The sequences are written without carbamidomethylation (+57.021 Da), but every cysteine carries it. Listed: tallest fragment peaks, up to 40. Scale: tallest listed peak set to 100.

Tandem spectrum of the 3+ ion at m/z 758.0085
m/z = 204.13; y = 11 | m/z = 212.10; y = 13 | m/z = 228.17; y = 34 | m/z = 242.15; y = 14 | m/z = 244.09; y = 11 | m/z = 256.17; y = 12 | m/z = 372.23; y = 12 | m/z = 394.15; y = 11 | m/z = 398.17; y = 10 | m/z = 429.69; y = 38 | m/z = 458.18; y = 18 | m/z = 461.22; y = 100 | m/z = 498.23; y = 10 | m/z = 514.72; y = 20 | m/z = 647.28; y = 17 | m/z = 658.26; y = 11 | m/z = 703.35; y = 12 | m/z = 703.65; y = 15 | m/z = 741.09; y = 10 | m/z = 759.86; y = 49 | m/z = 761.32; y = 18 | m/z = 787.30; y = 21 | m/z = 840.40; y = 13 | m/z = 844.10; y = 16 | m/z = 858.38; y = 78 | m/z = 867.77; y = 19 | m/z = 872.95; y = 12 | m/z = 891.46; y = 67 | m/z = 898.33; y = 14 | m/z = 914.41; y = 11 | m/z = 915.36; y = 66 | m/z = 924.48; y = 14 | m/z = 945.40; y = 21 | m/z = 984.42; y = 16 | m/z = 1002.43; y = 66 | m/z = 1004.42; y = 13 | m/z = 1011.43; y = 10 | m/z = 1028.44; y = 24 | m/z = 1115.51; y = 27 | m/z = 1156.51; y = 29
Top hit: NPGQTCEQLQLGSPNGEPCGK as its M+1 isotope
Estimated confidence: 90%
Theoretical neutral mass: 2270.0056 Da | Explained intensity: 62% | Backbone bonds with an ion: 14 of 20 | From protein: Integrin alpha-4 (ITGA4, P13612) | Organism: Homo sapiens
Identified fragments: y4 = 461.22, y8 = 858.38, b8 = 915.36, y10 = 1002.43, y8 2+ = 429.69, b10 = 1156.51, y11 = 1115.51, b9 = 1028.44, b7 = 787.30, y9 = 945.40, y7 = 761.32, y6 = 647.28, y10-H2O = 984.42, int. QL = 242.15, b8-NH3 = 898.33, b2 = 212.10, b6 = 658.26, y2 = 204.13, b5 = 498.23, int. PNGE = 398.17

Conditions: The sample derives from Homo sapiens. Sample conditions: strain: NB4; material: cells; medium: RPMI-1640; method: label-free nanoLC-MS/MS, Q Exactive, Top10 HCD. enzyme=trypsin. The spectra were recorded with HCD fragmentation.